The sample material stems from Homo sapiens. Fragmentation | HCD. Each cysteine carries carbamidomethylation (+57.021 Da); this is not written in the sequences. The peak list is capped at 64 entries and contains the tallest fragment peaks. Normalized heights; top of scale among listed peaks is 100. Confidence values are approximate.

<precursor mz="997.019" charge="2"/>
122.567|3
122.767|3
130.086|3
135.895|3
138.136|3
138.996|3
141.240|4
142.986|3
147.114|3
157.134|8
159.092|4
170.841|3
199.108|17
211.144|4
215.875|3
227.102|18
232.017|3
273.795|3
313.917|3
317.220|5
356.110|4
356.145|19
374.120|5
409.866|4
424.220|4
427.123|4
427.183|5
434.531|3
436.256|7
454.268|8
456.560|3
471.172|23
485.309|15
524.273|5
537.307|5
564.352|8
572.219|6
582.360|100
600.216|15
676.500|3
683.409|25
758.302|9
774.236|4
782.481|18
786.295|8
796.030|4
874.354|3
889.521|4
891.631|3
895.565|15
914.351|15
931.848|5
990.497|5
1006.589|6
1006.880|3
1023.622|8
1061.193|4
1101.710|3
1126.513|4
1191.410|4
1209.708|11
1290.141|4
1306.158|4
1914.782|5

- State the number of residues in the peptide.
  It has 18 residues.

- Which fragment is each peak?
  y1 (147.114); y3 (317.220); y5 (485.309); y6 (582.360); y7 (683.409); y8 (782.481); y9 (895.565); y10 (1023.622); y11 (1209.708); y1-NH3 (130.086); y10-NH3 (1006.589); a2 (157.134); internal TP (199.108); internal LP (211.144); internal PE (227.102); internal EED-H2O (356.110); internal PEE (356.145); internal EED (374.120); internal PPAGL (436.256); internal PEED (471.172); internal PEEDE (600.216); internal PEEDEW (786.295); W immonium (159.092)

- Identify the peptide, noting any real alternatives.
  * ALPEEDEWQIVTPPAGLK - 0.99

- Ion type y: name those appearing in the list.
  y1, y3, y5, y6, y7, y8, y9, y10 and y11.

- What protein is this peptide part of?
  Titin (TTN, Q8WZ42), residues 22722 to 22739.

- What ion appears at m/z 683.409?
  m/z: 683.409 | Ion: y7 | Description: the last 7 residues (TPPAGLK), charge 1+

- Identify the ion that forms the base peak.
  The signal at m/z 582.360 is annotated y6: the last 6 residues (PPAGLK), charge 1+.